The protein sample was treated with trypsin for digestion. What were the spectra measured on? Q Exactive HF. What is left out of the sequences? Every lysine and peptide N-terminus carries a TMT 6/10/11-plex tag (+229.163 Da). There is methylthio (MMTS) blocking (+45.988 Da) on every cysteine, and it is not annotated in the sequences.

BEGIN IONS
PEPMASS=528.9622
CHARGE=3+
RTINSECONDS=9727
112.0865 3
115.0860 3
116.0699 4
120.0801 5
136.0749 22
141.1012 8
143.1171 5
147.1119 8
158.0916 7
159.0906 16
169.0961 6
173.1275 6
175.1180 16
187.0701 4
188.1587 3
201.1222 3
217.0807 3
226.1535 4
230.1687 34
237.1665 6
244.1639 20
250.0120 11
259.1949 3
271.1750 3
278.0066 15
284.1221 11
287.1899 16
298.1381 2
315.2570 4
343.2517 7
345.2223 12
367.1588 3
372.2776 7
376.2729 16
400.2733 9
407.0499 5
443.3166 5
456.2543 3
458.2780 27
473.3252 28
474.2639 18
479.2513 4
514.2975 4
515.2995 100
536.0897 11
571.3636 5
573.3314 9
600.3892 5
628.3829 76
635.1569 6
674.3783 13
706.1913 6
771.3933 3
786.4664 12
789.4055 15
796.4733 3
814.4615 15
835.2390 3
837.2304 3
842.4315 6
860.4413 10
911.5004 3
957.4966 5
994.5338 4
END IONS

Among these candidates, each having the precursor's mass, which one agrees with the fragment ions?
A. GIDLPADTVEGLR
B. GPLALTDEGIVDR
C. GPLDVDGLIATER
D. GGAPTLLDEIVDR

Pick A, GIDLPADTVEGLR. Matched b and y ions: 15 for A, 2 for B, 2 for C and 2 for D.

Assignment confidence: 0.99
Peak assignments: 175.12 y1; 345.22 y3; 474.26 y4; 573.33 y5; 674.38 y6; 789.41 y7; 860.44 y8; 957.50 y9; 479.25 y9(2+); 287.19 b1; 400.27 b2; 515.30 b3; 628.38 b4; 796.47 b6; 911.50 b7; 158.09 y1-NH3; 271.18 y2-NH3; 456.25 y4-H2O; 771.39 y7-H2O; 842.43 y8-H2O; 994.53 b8-H2O; 259.19 a1; 372.28 a2; 600.39 a4; 141.10 int PA-CO; 169.10 int PA; 173.13 int TV-CO; 187.07 int AD; 201.12 int TV; 217.08 int DT; 284.12 int PAD; 112.09 imm. R-NH3; 230.17 whole tag